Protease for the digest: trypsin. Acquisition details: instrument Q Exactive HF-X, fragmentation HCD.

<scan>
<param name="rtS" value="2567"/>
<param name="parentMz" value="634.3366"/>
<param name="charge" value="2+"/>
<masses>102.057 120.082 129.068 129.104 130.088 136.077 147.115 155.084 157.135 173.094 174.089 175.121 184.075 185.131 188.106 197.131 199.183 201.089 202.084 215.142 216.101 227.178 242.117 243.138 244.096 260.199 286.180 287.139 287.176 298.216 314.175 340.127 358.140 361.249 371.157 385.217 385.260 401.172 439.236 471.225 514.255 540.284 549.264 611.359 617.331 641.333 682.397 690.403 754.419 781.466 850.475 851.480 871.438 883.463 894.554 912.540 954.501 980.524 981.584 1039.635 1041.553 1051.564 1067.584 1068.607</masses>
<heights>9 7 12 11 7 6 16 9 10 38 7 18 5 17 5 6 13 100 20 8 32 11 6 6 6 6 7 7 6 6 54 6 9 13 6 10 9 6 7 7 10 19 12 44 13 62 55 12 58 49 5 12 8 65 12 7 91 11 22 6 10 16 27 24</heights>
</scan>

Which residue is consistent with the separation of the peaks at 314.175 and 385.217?
A residue mass of 71.037, that of alanine (A), matches the observed gap of 71.042.

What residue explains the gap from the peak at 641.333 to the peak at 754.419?
Gap: 113.086 | Match: leucine or isoleucine (L/I) | Residue mass: 113.084

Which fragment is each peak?
175.121: y1, 439.236: y3, 540.284: y4, 641.333: y5, 754.419: y6, 883.463: y7, 954.501: y8, 1067.584: y9, 201.089: b2, 314.175: b3, 385.217: b4, 514.255: b5, 173.094: a2, 286.180: a3, 157.135: IA-CO internal, 185.131: IA internal, 197.131: IT-H2O internal, 215.142: IT internal, 243.138: EI internal, 102.057: imm(E), 136.077: imm(Y)

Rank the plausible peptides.
AEIAEITTTYR [99%]

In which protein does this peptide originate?
DNA topoisomerase 4 subunit A (parC, A0AB35FX52, Leuconostoc gelidum), residues 466 to 476.

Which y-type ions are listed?
y1, y3, y4, y5, y6, y7, y8 and y9.